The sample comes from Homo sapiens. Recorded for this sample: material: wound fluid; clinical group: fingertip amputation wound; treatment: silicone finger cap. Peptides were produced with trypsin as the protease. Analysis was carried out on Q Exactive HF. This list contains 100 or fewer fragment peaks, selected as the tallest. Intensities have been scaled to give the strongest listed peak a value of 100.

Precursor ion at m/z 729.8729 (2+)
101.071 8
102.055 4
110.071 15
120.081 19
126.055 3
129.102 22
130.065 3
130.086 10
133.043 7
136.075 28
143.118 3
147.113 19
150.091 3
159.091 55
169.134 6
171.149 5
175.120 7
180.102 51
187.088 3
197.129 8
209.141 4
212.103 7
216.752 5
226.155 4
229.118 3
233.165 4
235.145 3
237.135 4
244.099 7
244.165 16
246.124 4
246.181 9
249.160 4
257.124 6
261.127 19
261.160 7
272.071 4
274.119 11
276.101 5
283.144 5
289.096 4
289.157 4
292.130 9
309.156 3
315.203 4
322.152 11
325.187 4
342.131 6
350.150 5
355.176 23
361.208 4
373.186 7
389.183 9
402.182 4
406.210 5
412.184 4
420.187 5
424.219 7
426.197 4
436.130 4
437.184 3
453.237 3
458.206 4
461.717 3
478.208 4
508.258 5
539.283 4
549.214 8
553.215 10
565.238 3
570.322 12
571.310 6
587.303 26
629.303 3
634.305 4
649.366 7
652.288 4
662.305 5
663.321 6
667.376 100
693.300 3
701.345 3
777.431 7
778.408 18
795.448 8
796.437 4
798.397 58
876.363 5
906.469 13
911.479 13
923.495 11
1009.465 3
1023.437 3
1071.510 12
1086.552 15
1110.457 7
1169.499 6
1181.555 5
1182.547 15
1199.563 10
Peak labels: {"147.113": "y1 +K", "244.165": "y2 +P", "315.203": "y3 +A", "570.322": "y6 +PGT", "667.376": "y7 +P", "923.495": "y9 +QQ", "1086.552": "y10 +Y", "373.186": "b3 +VSW", "129.102": "y1-H2O", "130.086": "y1-NH3", "226.155": "y2-H2O", "649.366": "y7-H2O", "325.187": "y7-H2O^2", "777.431": "y8-H2O", "778.408": "y8-NH3", "906.469": "y9-NH3", "355.176": "b3-H2O", "420.187": "internal YQQ", "424.219": "internal PPGTA", "437.184": "internal SWY", "478.208": "internal WYQ", "565.238": "internal SWYQ", "101.071": "Q immonium", "136.075": "Y immonium", "159.091": "W immonium"}
Suggested sequence: VSWYQQPPGTAPK (99%)
Molecular formula: C68H99N17O19; Precursor mass error: +0.6 ppm; Explained intensity: 42%; Cleavages seen: 7 of 12; From protein: Immunoglobulin lambda variable 2-18 (IGLV2-18, A0A075B6J9); Species: Homo sapiens
Probably co-isolated: LM(+15.99)QC(+57.02)LPNPEDVK (2+), giving y2 246.181, b2 261.127, y3 361.208, b3 389.183, b4 549.214, y5 587.303, y6 701.345, y7 798.397, y8 911.479, y9 1071.510, y10 1199.563